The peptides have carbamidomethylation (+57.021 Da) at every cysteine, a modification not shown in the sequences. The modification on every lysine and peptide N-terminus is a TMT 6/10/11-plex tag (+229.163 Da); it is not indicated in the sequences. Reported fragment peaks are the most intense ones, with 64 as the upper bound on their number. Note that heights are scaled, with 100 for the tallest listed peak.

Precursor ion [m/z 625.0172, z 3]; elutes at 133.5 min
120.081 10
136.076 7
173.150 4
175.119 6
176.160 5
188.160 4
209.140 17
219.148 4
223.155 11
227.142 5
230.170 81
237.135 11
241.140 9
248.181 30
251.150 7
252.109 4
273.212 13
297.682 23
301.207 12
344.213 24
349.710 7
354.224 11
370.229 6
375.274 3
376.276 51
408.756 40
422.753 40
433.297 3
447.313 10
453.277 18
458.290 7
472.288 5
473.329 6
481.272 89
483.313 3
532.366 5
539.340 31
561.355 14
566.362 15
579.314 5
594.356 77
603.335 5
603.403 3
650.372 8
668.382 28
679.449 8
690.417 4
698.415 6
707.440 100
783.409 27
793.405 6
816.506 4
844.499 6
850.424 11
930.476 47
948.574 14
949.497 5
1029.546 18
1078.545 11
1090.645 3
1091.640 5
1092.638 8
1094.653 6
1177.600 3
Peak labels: y1 = 376.276 | y2 = 539.340 | y3 = 668.382 | y4 = 783.409 | y5 = 930.476 | y6 = 1029.546 | b1 = 344.213 | b2 = 481.272 | b2²⁺ = 241.140 | b3 = 594.356 | b3²⁺ = 297.682 | b4 = 707.440 | b4²⁺ = 354.224 | b5 = 844.499 | b5²⁺ = 422.753 | b6²⁺ = 472.288 | b7 = 1090.645 | b8²⁺ = 603.335 | y3-H2O = 650.372 | b4-NH3 = 690.417 | a2 = 453.277 | a3 = 566.362 | a4 = 679.449 | a5 = 816.506 | internal HV-CO = 209.140 | internal HL-CO = 223.155 | internal HV = 237.135 | internal HL = 251.150 | immonium F = 120.081 | immonium Y = 136.076 | tag ion = 230.170
Possible sequences:
  NHLLHVFDEYK - very high, 99%
Molecular formula: C82[13C]8H135N19[15N]2O22 | Monoisotopic mass: 1872.0300 Da | Organism: Homo sapiens | Neutral mass: 1872.030 Da

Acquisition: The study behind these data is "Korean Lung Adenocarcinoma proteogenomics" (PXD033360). The biological material was derived from Homo sapiens. Sample details: material: lung tissue; clinical group: never-smoker lung adenocarcinoma without EGFR or ALK alteration; extract: tryptic peptides, high-pH reversed-phase fraction, global proteome; fraction: 23. Proteolysis: trypsin. Precursors were fragmented using HCD; instrument: Q Exactive.